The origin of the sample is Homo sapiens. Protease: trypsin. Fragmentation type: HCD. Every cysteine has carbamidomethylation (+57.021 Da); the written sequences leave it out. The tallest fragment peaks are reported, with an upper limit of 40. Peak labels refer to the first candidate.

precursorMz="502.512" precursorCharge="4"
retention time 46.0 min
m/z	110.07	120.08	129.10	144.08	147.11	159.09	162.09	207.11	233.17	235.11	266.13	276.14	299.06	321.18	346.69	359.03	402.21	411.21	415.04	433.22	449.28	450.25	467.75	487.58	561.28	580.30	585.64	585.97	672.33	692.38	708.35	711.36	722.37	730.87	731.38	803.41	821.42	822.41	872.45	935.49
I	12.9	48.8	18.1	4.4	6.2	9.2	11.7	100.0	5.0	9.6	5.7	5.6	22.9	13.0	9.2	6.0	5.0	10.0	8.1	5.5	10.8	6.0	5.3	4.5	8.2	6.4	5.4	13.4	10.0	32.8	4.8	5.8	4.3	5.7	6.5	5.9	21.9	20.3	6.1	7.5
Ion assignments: {"imm(H)": 110.07, "imm(F)": 120.08, "y1-H2O": 129.10, "y1": 147.11, "imm(W)": 159.09, "a2": 207.11, "b2": 235.11, "int(HQ)": 266.13, "int(FQ)": 276.14, "y3": 321.18, "y6 2+": 346.69, "y7-H2O 2+": 402.21, "y4": 449.28, "int(QAIH)": 450.25, "y8 2+": 467.75, "y12 3+": 487.58, "y6": 692.38, "y12-NH3 2+": 722.37, "y12 2+": 730.87, "y12 2+ isotope": 731.38, "y7-H2O": 803.41, "y7": 821.42}
Putative IDs:
1) SFQAIHQFNLEGWKSSK 99%
Mods: none
Chemical formula: C92H135N25O26
Calculated mass: 2006.0010 Da
Explained intensity: 68%
Cleavages seen: 8 of 16
Taxon: Homo sapiens
Measured neutral mass: 2006.019 Da
Stretches of unproven order: S1-F2, Q3-I5, H6-N9, G12-W13